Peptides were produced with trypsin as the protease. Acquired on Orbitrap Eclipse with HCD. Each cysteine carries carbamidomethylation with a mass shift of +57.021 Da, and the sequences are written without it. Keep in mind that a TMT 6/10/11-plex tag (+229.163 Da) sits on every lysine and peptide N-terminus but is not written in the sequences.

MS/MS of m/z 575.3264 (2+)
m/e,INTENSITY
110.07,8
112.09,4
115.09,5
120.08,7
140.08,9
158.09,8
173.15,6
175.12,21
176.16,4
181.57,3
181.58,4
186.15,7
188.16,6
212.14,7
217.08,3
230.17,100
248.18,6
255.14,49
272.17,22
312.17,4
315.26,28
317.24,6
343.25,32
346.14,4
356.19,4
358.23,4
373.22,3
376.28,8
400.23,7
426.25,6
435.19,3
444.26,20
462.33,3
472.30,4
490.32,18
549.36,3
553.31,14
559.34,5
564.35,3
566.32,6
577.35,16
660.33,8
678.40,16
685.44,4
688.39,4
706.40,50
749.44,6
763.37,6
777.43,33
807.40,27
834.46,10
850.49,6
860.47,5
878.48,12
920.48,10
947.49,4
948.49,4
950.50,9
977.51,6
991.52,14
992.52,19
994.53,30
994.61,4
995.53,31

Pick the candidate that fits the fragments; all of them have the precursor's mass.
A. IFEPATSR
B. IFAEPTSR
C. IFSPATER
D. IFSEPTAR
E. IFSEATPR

Candidate E.

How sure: 99%
Peak labels:
| m/z | ion |
|---|---|
| 175.12 | y1 |
| 272.17 | y2 |
| 373.22 | y3 |
| 444.26 | y4 |
| 660.33 | y6 |
| 807.40 | y7 |
| 343.25 | b1 |
| 490.32 | b2 |
| 577.35 | b3 |
| 706.40 | b4 |
| 777.43 | b5 |
| 878.48 | b6 |
| 158.09 | y1-NH3 |
| 255.14 | y2-NH3 |
| 356.19 | y3-NH3 |
| 426.25 | y4-H2O |
| 559.34 | b3-H2O |
| 688.39 | b4-H2O |
| 860.47 | b6-H2O |
| 315.26 | a1 |
| 462.33 | a2 |
| 549.36 | a3 |
| 678.40 | a4 |
| 749.44 | a5 |
| 850.49 | a6 |
| 566.32 | precursor-H2O^2+ |
| 217.08 | int(SE) |
| 435.19 | int(FSEA) |
| 112.09 | Imm-R-NH3 |
| 120.08 | Imm-F |
| 230.17 | whole tag |